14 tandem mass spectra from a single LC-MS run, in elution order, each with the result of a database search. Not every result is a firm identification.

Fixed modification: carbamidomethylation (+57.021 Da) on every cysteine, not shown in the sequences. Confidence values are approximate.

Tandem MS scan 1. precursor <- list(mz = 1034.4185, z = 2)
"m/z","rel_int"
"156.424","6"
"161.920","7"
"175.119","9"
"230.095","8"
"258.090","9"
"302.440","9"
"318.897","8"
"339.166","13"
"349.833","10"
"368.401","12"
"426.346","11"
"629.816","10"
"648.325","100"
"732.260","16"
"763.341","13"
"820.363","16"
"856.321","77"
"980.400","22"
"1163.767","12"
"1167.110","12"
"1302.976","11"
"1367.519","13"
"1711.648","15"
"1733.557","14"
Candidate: QLDPCSGNTDCGN(deam)GQCKR
Conf.: 0.90
Precursor mass error: +1.0 ppm
Cleavages seen: 7 of 17
Measured neutral mass: 2066.822 Da
Marked peaks: 175.119 = y1 | 230.095 = internal PC-CO | 258.090 = internal PC | 339.166 = b3-H2O | 648.325 = y5 | 763.341 = y6 | 820.363 = y7 | 856.321 = y15++ | 980.400 = y8 | 1367.519 = y12 | 1711.648 = y15

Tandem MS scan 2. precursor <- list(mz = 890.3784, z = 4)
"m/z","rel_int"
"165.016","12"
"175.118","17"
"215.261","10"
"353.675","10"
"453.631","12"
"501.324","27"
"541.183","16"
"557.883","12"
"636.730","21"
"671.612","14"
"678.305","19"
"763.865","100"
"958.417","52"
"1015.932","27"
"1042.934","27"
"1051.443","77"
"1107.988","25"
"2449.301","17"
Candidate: HCDQPSTATNCAIAN(deam)GGCDHECQNNKDGLRR as its M+1 isotope
Conf.: 0.90
Cleavages seen: 9 of 30
Measured neutral mass: 3557.484 Da (M+1 peak)
Marked peaks: 175.118 = y1 | 501.324 = y4 | 541.183 = b4 | 636.730 = b11++ | 763.865 = y12++ | 958.417 = y16++ | 1015.932 = y17++ | 1042.934 = y18-NH3++ | 1051.443 = y18++ | 1107.988 = y19++

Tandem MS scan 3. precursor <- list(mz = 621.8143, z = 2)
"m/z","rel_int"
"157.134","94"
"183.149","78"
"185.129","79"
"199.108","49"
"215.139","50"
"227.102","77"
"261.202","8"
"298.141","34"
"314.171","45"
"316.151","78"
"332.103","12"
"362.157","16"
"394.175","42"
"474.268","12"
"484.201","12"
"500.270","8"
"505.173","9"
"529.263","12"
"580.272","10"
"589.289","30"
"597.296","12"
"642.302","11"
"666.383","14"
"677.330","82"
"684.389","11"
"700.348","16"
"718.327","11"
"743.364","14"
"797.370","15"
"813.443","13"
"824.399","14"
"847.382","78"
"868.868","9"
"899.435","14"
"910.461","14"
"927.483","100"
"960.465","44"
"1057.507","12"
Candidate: IAELKEENPEA
Conf.: 0.99
Precursor mass error: +0.1 ppm
Cleavages seen: 5 of 10
Measured neutral mass: 1241.614 Da
Termini: one end was not made by the enzyme
Marked peaks: 157.134 = a2 | 185.129 = b2 | 298.141 = y3-H2O | 314.171 = b3 | 316.151 = y3 | 500.270 = internal ELKE | 666.383 = b6-H2O | 684.389 = b6 | 813.443 = b7 | 910.461 = b8-NH3 | 927.483 = b8

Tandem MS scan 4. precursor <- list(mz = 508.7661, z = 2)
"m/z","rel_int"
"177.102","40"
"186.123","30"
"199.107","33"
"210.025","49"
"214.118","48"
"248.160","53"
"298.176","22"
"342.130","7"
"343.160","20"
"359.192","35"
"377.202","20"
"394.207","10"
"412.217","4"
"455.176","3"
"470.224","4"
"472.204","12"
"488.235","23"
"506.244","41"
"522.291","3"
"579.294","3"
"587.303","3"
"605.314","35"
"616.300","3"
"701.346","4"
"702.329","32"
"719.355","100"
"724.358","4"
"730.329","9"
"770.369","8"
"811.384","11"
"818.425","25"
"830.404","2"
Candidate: (fo)-VAVNVEETK
Conf.: 0.90
Precursor mass error: -0.9 ppm
Cleavages seen: 6 of 8
Measured neutral mass: 1015.518 Da
Marked peaks: 186.123 = internal VN-CO | 199.107 = b2 | 214.118 = internal VN | 248.160 = y2 | 298.176 = b3 | 343.160 = internal NVE | 359.192 = y3-H2O | 377.202 = y3 | 394.207 = b4-H2O | 412.217 = b4 | 472.204 = internal NVEE | 488.235 = y4-H2O | 506.244 = y4 | 587.303 = y5-H2O | 605.314 = y5 | 701.346 = y6-H2O | 702.329 = y6-NH3 | 719.355 = y6 | 818.425 = y7

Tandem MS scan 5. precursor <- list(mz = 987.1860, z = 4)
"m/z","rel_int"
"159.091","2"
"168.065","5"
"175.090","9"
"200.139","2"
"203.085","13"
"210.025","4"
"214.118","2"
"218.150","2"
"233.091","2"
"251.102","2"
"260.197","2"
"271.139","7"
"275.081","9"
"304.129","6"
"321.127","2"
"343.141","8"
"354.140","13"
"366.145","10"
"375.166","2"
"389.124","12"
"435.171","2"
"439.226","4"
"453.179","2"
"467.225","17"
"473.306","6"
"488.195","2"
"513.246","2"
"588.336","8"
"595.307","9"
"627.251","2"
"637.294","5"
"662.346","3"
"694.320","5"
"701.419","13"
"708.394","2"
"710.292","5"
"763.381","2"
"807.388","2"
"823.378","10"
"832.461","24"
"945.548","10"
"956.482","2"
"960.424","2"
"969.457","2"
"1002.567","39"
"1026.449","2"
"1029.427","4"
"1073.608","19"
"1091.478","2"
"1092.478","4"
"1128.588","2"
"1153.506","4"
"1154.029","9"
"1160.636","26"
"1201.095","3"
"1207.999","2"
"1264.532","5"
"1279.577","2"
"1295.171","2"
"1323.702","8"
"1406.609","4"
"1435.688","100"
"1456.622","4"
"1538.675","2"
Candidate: CNNVGVNIYVDAVINHMCGAGGGEGTHSTCGTYFNAK as its M+1 isotope
Conf.: 0.30
Close rivals: CNNVGVNIYVDAVIN(deam)HMCGAGGGEGTHSTCGTYFNAK (prob. 0.25)
The extra dalton could be deamidation or an isotope peak.
Measured neutral mass: 3944.715 Da (M+1 peak)
Marked peaks (best match): 200.139 = y2-H2O | 218.150 = y2 | 275.081 = b2 | 389.124 = b3 | 488.195 = b4 | 627.251 = b6-NH3 | 960.424 = y8 | 1406.609 = y27++

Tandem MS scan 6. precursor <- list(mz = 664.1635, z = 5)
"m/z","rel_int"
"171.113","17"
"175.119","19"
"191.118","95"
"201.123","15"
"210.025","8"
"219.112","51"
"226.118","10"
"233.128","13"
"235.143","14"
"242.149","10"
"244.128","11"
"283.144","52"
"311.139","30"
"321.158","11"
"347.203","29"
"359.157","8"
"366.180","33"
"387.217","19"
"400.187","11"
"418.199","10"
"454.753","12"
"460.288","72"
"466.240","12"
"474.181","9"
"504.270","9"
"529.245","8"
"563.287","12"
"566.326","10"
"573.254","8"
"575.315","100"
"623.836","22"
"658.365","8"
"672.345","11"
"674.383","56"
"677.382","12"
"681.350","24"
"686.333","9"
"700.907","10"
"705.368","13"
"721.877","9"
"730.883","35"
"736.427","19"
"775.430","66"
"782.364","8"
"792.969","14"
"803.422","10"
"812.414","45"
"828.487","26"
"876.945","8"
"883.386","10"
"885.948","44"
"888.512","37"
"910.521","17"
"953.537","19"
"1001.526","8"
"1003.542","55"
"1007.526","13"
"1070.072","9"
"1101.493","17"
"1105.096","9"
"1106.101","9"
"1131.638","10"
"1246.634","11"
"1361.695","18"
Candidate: LPHLTNPYAVAMTSYALANAEKLNKETLLK as its M+2 isotope
Conf.: 0.90
Cleavages seen: 8 of 29
Measured neutral mass: 3315.781 Da (M+2 peak)
Marked peaks: 387.217 = b7++ | 504.270 = b9++ | 658.365 = b6-H2O | 700.907 = y12++ | 705.368 = b13++ | 736.427 = y13++ | 792.969 = y14++ | 828.487 = y15++ | 953.537 = y17++ | 1007.526 = b9 | 1105.096 = y20++

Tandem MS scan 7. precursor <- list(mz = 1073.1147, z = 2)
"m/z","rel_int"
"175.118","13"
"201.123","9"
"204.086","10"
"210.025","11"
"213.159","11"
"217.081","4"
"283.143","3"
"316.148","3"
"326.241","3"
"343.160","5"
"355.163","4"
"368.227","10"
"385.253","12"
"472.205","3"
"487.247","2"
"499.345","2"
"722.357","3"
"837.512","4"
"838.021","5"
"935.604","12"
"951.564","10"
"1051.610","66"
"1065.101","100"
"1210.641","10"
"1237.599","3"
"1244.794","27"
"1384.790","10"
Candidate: (carb)-AEVELCRPLVPNIIIPIR
Conf.: 0.40
Measured neutral mass: 2144.215 Da
Marked peaks: 175.118 = y1 | 343.160 = b3 | 368.227 = y3-NH3 | 385.253 = y3 | 472.205 = b4 | 837.512 = y14++ | 838.021 = y14++ iso1 | 935.604 = y8 | 951.564 = y16++ | 1210.641 = b10 | 1244.794 = y11

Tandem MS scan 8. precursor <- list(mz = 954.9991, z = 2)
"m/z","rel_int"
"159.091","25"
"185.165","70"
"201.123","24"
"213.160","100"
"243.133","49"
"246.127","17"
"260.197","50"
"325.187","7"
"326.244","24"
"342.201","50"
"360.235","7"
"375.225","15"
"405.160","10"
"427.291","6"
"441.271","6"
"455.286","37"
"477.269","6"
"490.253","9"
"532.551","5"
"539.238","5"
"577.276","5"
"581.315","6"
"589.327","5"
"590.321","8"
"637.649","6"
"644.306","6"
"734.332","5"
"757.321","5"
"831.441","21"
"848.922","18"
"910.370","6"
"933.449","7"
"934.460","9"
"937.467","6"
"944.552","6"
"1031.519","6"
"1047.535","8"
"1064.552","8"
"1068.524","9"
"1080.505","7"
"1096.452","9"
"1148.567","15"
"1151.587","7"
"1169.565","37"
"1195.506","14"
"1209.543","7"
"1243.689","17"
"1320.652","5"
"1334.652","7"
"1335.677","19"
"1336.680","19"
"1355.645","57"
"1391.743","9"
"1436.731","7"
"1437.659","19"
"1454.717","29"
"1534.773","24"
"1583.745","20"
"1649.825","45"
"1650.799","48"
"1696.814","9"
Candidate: LVLEVWTLTNEVDDLK and a sodium ion in place of a proton (+21.982 Da), position not fixed by the fragments
Conf.: 0.90
Measured neutral mass: 1907.984 Da
Marked peaks: 159.091 = immonium W | 185.165 = a2 | 213.160 = b2 | 243.133 = internal LE | 260.197 = y2 | 326.244 = b3 | 342.201 = internal VLE | 375.225 = y3 | 427.291 = a4 | 441.271 = internal VLEV | 455.286 = b4 | 490.253 = y4 | 589.327 = y5 | 848.922 = y14++ | 1068.524 = y9 | 1169.565 = y10 | 1355.645 = y11 | 1454.717 = y12 | 1534.773 = b13 | 1583.745 = y13

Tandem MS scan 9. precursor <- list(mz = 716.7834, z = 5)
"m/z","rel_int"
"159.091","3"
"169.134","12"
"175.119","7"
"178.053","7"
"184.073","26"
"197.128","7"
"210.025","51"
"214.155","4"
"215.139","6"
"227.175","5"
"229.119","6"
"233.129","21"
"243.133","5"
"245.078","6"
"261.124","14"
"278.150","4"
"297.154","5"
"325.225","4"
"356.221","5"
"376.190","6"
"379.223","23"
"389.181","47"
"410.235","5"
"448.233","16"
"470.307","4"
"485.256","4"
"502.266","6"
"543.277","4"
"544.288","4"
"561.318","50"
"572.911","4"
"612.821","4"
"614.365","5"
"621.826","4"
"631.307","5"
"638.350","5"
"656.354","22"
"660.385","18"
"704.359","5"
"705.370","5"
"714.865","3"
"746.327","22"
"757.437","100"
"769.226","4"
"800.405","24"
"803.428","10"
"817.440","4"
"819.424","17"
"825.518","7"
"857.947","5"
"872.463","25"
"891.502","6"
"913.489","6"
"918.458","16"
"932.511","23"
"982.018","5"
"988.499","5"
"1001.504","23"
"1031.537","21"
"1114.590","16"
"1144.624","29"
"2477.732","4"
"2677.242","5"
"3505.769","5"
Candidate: LDADKIFDLLPVKETTYIPYQLEDPVLCLR as its M+2 isotope
Conf.: 0.98
Cleavages seen: 17 of 29
Measured neutral mass: 3578.881 Da (M+2 peak)
Marked peaks: 169.134 = internal PV-CO | 175.119 = y1 | 197.128 = internal PV | 215.139 = internal LE-CO | 227.175 = internal LL | 229.119 = b2 | 233.129 = internal PY-CO | 243.133 = internal LE | 245.078 = internal ED | 261.124 = internal PY | 325.225 = internal PVK | 379.223 = y6++ | 389.181 = internal PYQ | 448.233 = y3 | 502.266 = internal IPYQ | 543.277 = b5 | 544.288 = y4-NH3 | 561.318 = y4 | 612.821 = b11-NH3++ | 621.826 = y10++ | 631.307 = internal PYQLE | 638.350 = b6-H2O | 656.354 = b6 | 660.385 = y5 | 757.437 = y6 | 803.428 = b7 | 872.463 = y7 | 918.458 = b8 | 982.018 = b17++ | 1001.504 = y8 | 1031.537 = b9 | 1114.590 = y9 | 1144.624 = b10

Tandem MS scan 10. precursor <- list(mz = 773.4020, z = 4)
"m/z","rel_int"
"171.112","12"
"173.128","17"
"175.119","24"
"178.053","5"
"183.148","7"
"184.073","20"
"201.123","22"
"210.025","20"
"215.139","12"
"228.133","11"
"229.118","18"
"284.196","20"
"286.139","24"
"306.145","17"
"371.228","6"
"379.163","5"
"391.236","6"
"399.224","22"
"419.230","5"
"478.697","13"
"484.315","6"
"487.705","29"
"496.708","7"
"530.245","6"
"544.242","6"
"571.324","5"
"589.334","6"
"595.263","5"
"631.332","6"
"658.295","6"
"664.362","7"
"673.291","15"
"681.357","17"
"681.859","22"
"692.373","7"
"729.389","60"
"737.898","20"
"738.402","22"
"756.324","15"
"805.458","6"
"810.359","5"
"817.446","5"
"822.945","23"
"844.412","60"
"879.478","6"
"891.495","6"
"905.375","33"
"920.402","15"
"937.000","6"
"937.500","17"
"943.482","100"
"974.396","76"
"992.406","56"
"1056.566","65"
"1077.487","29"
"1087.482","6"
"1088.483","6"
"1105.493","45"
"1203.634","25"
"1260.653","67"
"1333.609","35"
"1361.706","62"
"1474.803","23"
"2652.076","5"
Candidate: NSERDATMSILDIGLLTGFIVDTD(-h2o)DLKR
Conf.: 0.40
Close rivals: NSERDATMSILDIGLLTGFIVDTDD(-h2o)LKR (prob. 0.40); NSERDATMSILDIGLLTGFIVDT(-h2o)DDLKR (prob. 0.10)
Localization is not certain.
Measured neutral mass: 3089.579 Da
Marked peaks (best match): 171.112 = internal IG | 173.128 = internal SI-CO | 175.119 = y1 | 184.073 = b2-H2O | 201.123 = internal SI | 215.139 = internal LT | 229.118 = internal LD | 284.196 = internal IGL | 286.139 = internal DIG | 306.145 = internal TGF | 379.163 = b7-NH3++ | 399.224 = internal LDIG | 419.230 = internal LTGF | 487.705 = b9-H2O++ | 496.708 = b9++ | 544.242 = b10-H2O++ | 658.295 = b12-H2O++ | 673.291 = b6 | 681.357 = y12++ | 681.859 = y12++ iso1 | 729.389 = y6 | 737.898 = y13++ | 738.402 = y13++ iso1 | 756.324 = b7-H2O | 822.945 = y15++ | 844.412 = y7 | 905.375 = b8 | 937.000 = y17++ | 943.482 = y8 | 974.396 = b9-H2O | 992.406 = b9 | 1056.566 = y9 | 1087.482 = b10-H2O | 1088.483 = b10-H2O iso1 | 1105.493 = b10 | 1203.634 = y10 | 1260.653 = y11 | 1333.609 = b12 | 1361.706 = y12 | 1474.803 = y13

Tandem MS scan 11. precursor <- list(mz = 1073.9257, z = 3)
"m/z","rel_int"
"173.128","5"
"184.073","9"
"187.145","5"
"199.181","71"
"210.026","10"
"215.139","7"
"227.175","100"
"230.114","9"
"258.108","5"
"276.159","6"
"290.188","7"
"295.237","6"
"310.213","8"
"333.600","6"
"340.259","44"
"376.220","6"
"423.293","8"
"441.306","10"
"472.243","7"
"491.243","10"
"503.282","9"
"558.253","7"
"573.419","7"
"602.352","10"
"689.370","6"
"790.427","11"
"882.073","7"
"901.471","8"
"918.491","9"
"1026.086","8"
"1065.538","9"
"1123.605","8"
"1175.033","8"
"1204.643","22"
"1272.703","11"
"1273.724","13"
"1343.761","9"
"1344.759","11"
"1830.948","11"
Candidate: LIILTQEYTVTLEDLEASVENLKVNIEK as its M+2 isotope
Conf.: 0.85
Cleavages seen: 7 of 27
Measured neutral mass: 3218.755 Da (M+2 peak)
Marked peaks: 187.145 = internal LT-CO | 199.181 = a2 | 215.139 = internal LT | 227.175 = b2 | 230.114 = internal TQ | 258.108 = internal QE | 276.159 = y2 | 340.259 = b3 | 441.306 = internal IILT | 472.243 = internal LTQE | 503.282 = y4 | 602.352 = y5 | 1272.703 = y11 | 1343.761 = y12 | 1344.759 = y12 iso1

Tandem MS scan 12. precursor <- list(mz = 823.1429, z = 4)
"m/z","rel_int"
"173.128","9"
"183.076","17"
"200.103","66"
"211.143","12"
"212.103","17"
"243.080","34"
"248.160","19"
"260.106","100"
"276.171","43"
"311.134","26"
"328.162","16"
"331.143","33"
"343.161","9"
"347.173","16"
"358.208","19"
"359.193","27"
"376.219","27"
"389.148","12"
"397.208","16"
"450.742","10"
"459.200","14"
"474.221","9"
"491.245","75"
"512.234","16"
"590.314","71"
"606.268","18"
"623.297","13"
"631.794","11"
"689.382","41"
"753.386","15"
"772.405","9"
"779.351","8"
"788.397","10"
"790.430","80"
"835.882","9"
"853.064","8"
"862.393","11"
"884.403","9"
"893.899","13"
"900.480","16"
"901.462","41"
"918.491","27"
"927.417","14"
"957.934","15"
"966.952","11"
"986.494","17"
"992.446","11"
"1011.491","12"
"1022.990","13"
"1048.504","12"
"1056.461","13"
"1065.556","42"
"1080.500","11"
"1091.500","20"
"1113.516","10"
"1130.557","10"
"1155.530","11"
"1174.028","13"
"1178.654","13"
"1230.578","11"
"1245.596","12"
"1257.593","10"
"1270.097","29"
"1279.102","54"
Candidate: MQAQFKPLADDLQAQMEQLFQTVVDQTK and a calcium ion in place of two protons (+37.947 Da), position not fixed by the fragments
Conf.: 0.90
Measured neutral mass: 3288.542 Da
Marked peaks: 200.103 = internal QA | 211.143 = internal PL | 243.080 = b2-NH3 | 248.160 = y2 | 260.106 = b2 | 276.171 = internal FK | 328.162 = internal QAQ | 331.143 = b3 | 343.161 = internal VDQ | 347.173 = internal AQF | 358.208 = y3-H2O | 359.193 = y3-NH3 | 376.219 = y3 | 397.208 = internal PLAD | 450.742 = y8-H2O++ | 459.200 = b4 | 474.221 = y4-NH3 | 491.245 = y4 | 512.234 = internal PLADD | 590.314 = y5 | 606.268 = b5 | 623.297 = b11++ | 689.382 = y6 | 790.430 = y7 | 893.899 = y15-NH3++ | 900.480 = y8-H2O | 901.462 = y8-NH3 | 918.491 = y8 | 957.934 = y16-NH3++ | 1022.990 = y17++ | 1056.461 = b18++ | 1065.556 = y9 | 1080.500 = y18++ | 1130.557 = b10 | 1245.596 = b11 | 1270.097 = y22-NH3++

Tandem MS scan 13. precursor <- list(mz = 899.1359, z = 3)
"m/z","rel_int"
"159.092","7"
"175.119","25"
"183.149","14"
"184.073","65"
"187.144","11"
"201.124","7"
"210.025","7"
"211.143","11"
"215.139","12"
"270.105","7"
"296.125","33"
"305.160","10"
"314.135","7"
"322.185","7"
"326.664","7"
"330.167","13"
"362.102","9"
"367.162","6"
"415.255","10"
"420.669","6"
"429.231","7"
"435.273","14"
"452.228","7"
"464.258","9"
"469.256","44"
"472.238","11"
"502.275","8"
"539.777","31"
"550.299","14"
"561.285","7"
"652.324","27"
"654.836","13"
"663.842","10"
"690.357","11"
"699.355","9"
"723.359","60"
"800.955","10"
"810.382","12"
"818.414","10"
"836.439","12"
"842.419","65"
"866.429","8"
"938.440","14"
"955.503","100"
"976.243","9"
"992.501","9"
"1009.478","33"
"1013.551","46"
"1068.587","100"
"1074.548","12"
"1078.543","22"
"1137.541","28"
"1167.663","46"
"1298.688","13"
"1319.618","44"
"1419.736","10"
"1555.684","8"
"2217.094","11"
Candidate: ITDIVKDLDPDTAMVLIN(-nh3)YIFFR
Conf.: 0.70
Measured neutral mass: 2694.386 Da
Marked peaks: 175.119 = y1 | 187.144 = a2 | 215.139 = b2 | 296.125 = internal PDT-H2O | 305.160 = y2-NH3 | 314.135 = internal PDT | 322.185 = y2 | 330.167 = b3 | 429.231 = internal TDIV | 452.228 = y3-NH3 | 469.256 = y3 | 472.238 = internal KDLD | 654.836 = b12-H2O++ | 663.842 = b12++ | 690.357 = b13-H2O++ | 699.355 = b13++ | 842.419 = y6 | 955.503 = y7 | 1013.551 = b9 | 1068.587 = y8 | 1167.663 = y9 | 1298.688 = y10

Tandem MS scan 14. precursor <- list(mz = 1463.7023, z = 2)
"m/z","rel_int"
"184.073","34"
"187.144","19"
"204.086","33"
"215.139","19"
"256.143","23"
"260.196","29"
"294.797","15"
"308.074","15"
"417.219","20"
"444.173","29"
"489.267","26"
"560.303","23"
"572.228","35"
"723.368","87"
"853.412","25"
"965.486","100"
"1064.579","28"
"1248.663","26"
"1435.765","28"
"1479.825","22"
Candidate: TINSPWCQLFDEADALVLEYANDLK as its M+1 isotope
Conf.: 0.85
Cleavages seen: 8 of 24
Measured neutral mass: 2925.390 Da (M+1 peak)
Marked peaks: 187.144 = a2 | 215.139 = b2 | 260.196 = y2 | 489.267 = y4 | 560.303 = y5 | 572.228 = internal PWCQ | 723.368 = y6 | 965.486 = y8 | 1064.579 = y9 | 1248.663 = y11

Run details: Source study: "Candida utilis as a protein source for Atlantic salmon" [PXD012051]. Sample source (organism): Salmo salar. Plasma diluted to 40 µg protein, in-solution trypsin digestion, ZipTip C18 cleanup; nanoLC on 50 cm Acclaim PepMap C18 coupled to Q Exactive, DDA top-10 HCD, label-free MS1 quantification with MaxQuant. Experimental condition: material: blood plasma. Proteins were digested with trypsin. Note that the instrument was Q Exactive.